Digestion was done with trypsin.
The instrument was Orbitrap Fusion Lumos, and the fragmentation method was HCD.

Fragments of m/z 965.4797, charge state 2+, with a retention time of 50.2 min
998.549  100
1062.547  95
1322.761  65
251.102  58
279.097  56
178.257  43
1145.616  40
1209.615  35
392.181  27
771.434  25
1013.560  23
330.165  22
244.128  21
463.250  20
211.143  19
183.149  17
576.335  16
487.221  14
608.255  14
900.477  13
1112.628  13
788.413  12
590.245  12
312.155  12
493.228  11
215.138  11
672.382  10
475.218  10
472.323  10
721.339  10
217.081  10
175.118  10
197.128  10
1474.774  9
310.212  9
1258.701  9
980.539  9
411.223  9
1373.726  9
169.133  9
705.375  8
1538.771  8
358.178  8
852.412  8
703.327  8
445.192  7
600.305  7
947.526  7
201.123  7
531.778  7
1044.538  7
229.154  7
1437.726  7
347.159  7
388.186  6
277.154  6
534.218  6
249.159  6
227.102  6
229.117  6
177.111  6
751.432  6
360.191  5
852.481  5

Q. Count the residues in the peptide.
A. Residues: 17.

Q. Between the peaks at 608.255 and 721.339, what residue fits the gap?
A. Observed 113.084, residue mass 113.084, matched to leucine or isoleucine (L/I).

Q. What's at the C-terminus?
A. K, lysine.

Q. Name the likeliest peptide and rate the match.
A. DYLTDLFPIM[+15.9949]ELGTSAK
Probability correct: 99%
Other contenders: none

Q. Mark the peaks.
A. 201.123 y2-17, 251.102 a2, 279.097 b2, 312.155 LTD-18 internal, 330.165 LTD internal, 358.178 PIM[+15.9949] internal, 392.181 b3, 463.250 y5, 475.218 b4-18, 487.221 PIM[+15.9949]E internal, 493.228 b4, 531.778 y10^2+, 576.335 y6, 590.245 b5-18, 600.305 PIM[+15.9949]EL internal, 608.255 b5, 703.327 b6-18, 705.375 y7, 721.339 b6, 788.413 y8-64, 852.412 y8, 998.549 y10-64, 1044.538 y10-18, 1062.547 y10, 1145.616 y11-64, 1209.615 y11, 1258.701 y12-64, 1373.726 y13-64, 1437.726 y13, 1474.774 y14-64, 1538.771 y14